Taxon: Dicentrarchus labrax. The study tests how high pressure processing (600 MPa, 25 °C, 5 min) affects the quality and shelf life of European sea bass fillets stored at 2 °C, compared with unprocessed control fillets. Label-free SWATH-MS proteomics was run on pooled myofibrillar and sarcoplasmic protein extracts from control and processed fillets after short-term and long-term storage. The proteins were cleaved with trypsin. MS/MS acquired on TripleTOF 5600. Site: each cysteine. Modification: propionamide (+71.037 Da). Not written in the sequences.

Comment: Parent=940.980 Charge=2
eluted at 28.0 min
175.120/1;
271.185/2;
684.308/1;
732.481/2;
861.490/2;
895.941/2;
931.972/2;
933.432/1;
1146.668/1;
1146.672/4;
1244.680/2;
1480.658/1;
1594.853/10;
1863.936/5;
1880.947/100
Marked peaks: 175.120 y1; 732.481 y6; 1146.668 y9; 1594.853 y13; 684.308 b12²⁺; 1480.658 b13; 1244.680 y10-NH3; 931.972 precursor-H2O²⁺
Interpretation: NGDGYIDREEFALIIR (90%)
PTMs: none
Calculated mass: 1879.9428 Da
Bonds covered: 6 of 15
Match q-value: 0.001
Protein match: Troponin C, skeletal muscle (tnnc2.2, A0A8C4NRD4)